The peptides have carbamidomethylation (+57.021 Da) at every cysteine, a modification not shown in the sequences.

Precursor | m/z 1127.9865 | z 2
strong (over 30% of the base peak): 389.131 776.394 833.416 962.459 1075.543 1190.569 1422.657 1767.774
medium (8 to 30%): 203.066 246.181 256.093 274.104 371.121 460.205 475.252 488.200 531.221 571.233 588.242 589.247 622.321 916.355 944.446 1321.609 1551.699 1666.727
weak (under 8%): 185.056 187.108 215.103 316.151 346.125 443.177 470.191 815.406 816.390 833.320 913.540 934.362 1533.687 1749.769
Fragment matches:
* 246.181 = y2
* 475.252 = y4
* 622.321 = y5
* 776.394 = y7
* 833.416 = y8
* 962.459 = y9
* 1075.543 = y10
* 1190.569 = y11
* 1321.609 = y12
* 1422.657 = y13
* 1551.699 = y14
* 1666.727 = y15
* 1767.774 = y16
* 203.066 = b2
* 274.104 = b3
* 389.131 = b4
* 488.200 = b5
* 589.247 = b6
* 833.320 = b8
* 934.362 = b9
* 815.406 = y8-H2O
* 816.390 = y8-NH3
* 944.446 = y9-H2O
* 1533.687 = y14-H2O
* 1749.769 = y16-H2O
* 185.056 = b2-H2O
* 256.093 = b3-H2O
* 371.121 = b4-H2O
* 470.191 = b5-H2O
* 571.233 = b6-H2O
* 916.355 = b9-H2O
* 460.205 = a5
* 187.108 = int. DV-CO
* 215.103 = int. DV
* 316.151 = int. DVT
* 346.125 = int. TDE
* 531.221 = int. PGFND
Shortlist:
#1 DSADVTDETMDIEGPGFNDVK - 0.99
Modified residues: none; Chemical formula: C93H143N23O40S; Calculated monoisotopic mass: 2253.9583 Da; Bond coverage: 16 of 20; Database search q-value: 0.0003; Protein match: COPII coat assembly protein SEC16 (SEC16, P48415); Residues: 1694-1714; Species: Saccharomyces cerevisiae; Neutral mass: 2253.958 Da; Order not shown by the fragments: D1-S2, P15-G16, N18-D19, V20-K21

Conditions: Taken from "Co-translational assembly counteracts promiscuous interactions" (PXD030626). Sample from Saccharomyces cerevisiae. Conditions of this sample: material: affinity pull-down eluate. Proteins were cut into peptides with trypsin. The measurements were made on Orbitrap Fusion Lumos. Multiply charged fragments may be listed at their singly charged m/z, since the data were charge-deconvoluted.